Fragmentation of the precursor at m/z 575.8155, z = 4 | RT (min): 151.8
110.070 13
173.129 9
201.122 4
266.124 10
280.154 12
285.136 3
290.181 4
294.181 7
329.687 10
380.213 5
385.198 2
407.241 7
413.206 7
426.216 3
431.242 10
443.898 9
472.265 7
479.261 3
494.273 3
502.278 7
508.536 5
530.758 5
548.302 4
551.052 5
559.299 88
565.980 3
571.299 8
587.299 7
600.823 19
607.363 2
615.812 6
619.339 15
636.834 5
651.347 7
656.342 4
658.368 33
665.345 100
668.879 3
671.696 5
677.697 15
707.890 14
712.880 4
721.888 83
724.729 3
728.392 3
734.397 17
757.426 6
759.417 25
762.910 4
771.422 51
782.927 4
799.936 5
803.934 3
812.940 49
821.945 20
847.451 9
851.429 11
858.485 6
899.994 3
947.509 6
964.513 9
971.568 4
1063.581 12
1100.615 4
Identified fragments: 294.181 [y2 +FK], 431.242 [y3 +H], 502.278 [y4 +A], 559.299 [y5 +G], 280.154 [y5(2+)], 658.368 [y6 +V], 329.687 [y6(2+)], 759.417 [y7 +T], 380.213 [y7(2+)], 858.485 [y8 +V], 971.568 [y9 +I], 1100.615 [y10 +E], 619.339 [y11(2+) +H], 668.879 [y12(2+) +V], 782.927 [y14(2+) +DL], 847.451 [y15(2+) +E], 947.509 [y17(2+) +SI], 677.697 [y18(3+) +H], 734.397 [y20(3+) +GI], 551.052 [y20(4+)], 407.241 [b4], 494.273 [b5 +S], 607.363 [b6 +I], 851.429 [b8 +ED], 426.216 [b8(2+)], 964.513 [b9 +L], 1063.581 [b10 +V], 600.823 [b11(2+) +H], 665.345 [b12(2+) +E], 443.898 [b12(3+)], 721.888 [b13(2+) +I], 771.422 [b14(2+) +V], 821.945 [b15(2+) +T], 548.302 [b15(3+)], 899.994 [b17(2+) +VG], 656.342 [b12-H2O(2+)], 712.880 [b13-H2O(2+)], 812.940 [b15-H2O(2+)], 173.129 [int. SI-CO], 201.122 [int. SI], 266.124 [int. GAH], 285.136 [int. HF], 479.261 [int. LVHE], 110.070 [immonium H]
Leading candidate: VGIHSIEDLVHEIVTVGAHFK (confidence 0.99)
Elemental formula: C105H166N28O30 | Precursor error: +0.2 ppm | Bonds covered: 18 of 20 | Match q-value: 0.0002 | Neutral mass: 2299.233 Da

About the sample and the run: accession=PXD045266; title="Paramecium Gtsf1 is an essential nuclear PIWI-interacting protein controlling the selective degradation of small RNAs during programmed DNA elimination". Derived from Paramecium triaurelia. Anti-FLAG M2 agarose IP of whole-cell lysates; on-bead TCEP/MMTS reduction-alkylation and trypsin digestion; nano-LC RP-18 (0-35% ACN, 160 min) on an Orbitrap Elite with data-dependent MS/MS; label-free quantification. Sample details: strain: 51; material: whole cells; time: about 1.5 h before onset of autogamy; extract: anti-FLAG immunoprecipitation. Proteolytic enzyme: trypsin. Instrument used: LTQ Orbitrap Elite.